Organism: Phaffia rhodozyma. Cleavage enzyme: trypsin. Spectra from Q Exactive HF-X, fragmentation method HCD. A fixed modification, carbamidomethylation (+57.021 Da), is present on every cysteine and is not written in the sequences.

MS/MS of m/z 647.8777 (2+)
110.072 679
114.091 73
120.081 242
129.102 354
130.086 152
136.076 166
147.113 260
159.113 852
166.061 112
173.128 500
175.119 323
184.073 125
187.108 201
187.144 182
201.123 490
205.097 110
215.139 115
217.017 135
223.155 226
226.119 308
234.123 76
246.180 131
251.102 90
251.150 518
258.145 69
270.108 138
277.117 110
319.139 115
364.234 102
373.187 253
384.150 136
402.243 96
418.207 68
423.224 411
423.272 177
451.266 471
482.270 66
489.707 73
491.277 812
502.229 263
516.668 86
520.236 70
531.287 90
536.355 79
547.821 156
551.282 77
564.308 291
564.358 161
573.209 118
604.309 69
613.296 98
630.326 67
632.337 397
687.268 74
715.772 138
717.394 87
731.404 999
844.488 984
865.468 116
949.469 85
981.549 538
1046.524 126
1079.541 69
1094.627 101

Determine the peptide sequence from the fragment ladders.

At charge 2+, a precursor m/z of 647.8777 gives a neutral mass of 1293.741 Da.

The y ions, taken from the C-terminus, build up from water plus a proton (19.018):
y1 175.119: +156.101 = R
y3 402.243: +227.124 = a gap that may be A + R, or L/I + N, or Q + V (this step gives no order)
y4 531.287: +129.044 = E
y5 632.337: +101.050 = T
y6 731.404: +99.067 = V
y7 844.488: +113.084 = L/I
y8 981.549: +137.061 = H
y9 1094.627: +113.078 = L/I
From the final y ion to the whole peptide (MH+): 200.12 = a gap that may be L/I + S, or T + V (this step gives no order)

Stepping through the b ions from the N-terminus, beginning from a proton (1.007):
b2 201.123: +200.116 = a gap that may be L/I + S, or T + V (this step gives no order)
b4 451.266: +250.143 = a gap that may be H + L/I (this step gives no order)

So far the sequence reads [gap 200.116]LHLVTE[gap 227.124]R, with masses in place of the unread parts. L stands for leucine or isoleucine, which have the same mass.

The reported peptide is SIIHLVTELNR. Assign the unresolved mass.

The gap of 200.116 is SI, calculated 200.116.
The gap of 227.124 is LN, calculated 227.127.
The whole peptide comes to 1293.740 Da, against 1293.741 measured.

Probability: 99%
Explained peaks:
110.072 → Imm-H
173.128 → a2+
175.119 → y1+
201.123 → b2+
223.155 → internal-IH-CO
251.150 → internal-IH
364.234 → internal-IIH
402.243 → y3+
423.272 → a4+
451.266 → b4+
482.270 → y8-H2O++
491.277 → y8++
531.287 → y4+
547.821 → y9++
632.337 → y5+
731.404 → y6+
844.488 → y7+
981.549 → y8+
1094.627 → y9+